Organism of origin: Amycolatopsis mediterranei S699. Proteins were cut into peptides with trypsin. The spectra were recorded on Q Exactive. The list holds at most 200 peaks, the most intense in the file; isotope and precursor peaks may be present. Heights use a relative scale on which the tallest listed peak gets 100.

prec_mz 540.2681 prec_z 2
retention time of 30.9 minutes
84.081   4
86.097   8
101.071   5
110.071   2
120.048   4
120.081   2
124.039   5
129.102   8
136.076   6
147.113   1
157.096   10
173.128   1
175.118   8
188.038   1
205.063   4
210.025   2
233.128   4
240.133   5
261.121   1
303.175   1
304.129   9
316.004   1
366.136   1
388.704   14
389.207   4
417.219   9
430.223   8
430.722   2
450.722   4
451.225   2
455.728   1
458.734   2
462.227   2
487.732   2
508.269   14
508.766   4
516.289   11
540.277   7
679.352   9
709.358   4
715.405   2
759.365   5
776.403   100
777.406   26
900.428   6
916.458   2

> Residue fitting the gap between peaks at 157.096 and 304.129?
The interval measures 147.033 and matches methionine (M) with oxidation, residue mass 147.035.

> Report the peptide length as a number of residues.
9 residues long.

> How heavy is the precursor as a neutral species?
Mass (neutral) 1078.522 Da, computed as (m/z − 1.00728) × 2.

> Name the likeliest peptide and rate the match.
VGM[Oxidation]PYVNQR
ID confidence: 0.99

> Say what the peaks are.
776.40 y6, 777.41 y6 M+1, 508.27 precursor-CH4SO++, 388.70 y6++, 516.29 y4, 157.10 b2, 679.35 y5, 417.22 y3, 304.13 b3, 430.22 y7-CH4SO++, 175.12 y1, 129.10 a2, 136.08 imm(Y), 101.07 imm(Q), 759.37 y6-NH3, 240.13 b3-CH4SO, 205.06 internal GM[Oxidation], 508.77 precursor-CH4SO++ M+1, 389.21 y6++ M+1, 233.13 internal PY-CO, 462.23 y7++, 916.46 y8-CH4SO, 430.72 y7-CH4SO++ M+1, 303.18 y2, 261.12 internal PY

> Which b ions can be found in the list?
b2 and b3.

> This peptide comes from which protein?
Small ribosomal subunit protein uS2 (rpsB, A0A9R0NTT9), residues 87 to 95.

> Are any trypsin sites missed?
None present.

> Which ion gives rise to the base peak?
m/z 776.403 corresponds to y6, i.e. the last 6 residues (PYVNQR), charge 1+.